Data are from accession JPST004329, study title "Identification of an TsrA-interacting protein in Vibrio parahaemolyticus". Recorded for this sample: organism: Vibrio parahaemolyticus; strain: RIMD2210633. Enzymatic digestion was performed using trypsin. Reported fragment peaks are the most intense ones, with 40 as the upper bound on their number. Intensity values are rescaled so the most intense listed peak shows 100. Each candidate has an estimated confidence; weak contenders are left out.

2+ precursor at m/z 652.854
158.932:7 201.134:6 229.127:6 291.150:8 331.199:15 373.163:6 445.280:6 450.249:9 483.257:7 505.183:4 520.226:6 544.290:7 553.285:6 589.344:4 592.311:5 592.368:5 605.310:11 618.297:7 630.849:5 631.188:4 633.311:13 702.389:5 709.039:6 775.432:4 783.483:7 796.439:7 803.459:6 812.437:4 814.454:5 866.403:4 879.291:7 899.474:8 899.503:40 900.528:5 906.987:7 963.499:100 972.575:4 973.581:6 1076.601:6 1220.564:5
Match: DLIPM[+15.9949]QFIPSK
Probability correct: 90%
Theoretical neutral mass: 1303.6846 Da; Backbone bonds with an ion: 3 of 10; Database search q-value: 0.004; Order taken from the database: D1-L2, P4-I8, P9-K11
Marked peaks:
158.932 7 ?
201.134 6 ?
229.127 6 ?
291.150 8 ?
331.199 15 y_3
373.163 6 ?
445.280 6 ?
450.249 9 ?
483.257 7 ?
505.183 4 ?
520.226 6 internal PM[+15.9949]QF
544.290 7 ?
553.285 6 ?
589.344 4 ?
592.311 5 ?
592.368 5 ?
605.310 11 ?
618.297 7 ?
630.849 5 ?
631.188 4 ?
633.311 13 internal PM[+15.9949]QFI
702.389 5 y_6-NH3
709.039 6 ?
775.432 4 ?
783.483 7 ?
796.439 7 ?
803.459 6 ?
812.437 4 ?
814.454 5 ?
866.403 4 ?
879.291 7 ?
899.474 8 ?
899.503 40 y_8-CH4SO
900.528 5 ?
906.987 7 ?
963.499 100 y_8
972.575 4 ?
973.581 6 ?
1076.601 6 y_9
1220.564 5 ?